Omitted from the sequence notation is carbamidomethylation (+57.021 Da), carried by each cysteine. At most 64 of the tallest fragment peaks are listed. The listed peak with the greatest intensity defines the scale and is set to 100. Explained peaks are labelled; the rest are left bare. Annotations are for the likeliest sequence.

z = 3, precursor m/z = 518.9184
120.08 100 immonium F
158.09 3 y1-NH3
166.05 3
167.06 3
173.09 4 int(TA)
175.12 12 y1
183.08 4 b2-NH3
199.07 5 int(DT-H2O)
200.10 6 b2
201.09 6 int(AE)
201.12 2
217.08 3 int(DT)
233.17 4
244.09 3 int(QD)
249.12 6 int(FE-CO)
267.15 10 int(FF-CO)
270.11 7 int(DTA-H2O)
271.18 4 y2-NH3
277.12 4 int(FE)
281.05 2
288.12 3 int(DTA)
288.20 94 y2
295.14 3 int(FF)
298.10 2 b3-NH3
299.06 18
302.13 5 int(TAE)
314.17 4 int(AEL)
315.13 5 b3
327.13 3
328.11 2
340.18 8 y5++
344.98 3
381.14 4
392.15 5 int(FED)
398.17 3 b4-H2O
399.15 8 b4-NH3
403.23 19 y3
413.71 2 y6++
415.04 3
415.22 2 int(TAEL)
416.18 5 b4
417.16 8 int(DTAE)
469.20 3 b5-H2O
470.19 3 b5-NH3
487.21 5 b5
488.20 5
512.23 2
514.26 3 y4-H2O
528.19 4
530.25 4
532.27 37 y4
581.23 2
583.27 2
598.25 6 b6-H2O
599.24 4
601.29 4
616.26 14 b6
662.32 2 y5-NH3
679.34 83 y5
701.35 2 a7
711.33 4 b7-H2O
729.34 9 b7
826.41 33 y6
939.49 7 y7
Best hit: AQDTAELFFEDIR
Estimated confidence: 99%
Chemical formula: C69H103N17O24
Taxon: Homo sapiens
Neutral mass: 1553.733 Da
Order taken from the database: A1-Q2

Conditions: The sample material stems from Homo sapiens. Enzyme used for proteolysis: trypsin. MS2 fragmentation method: HCD.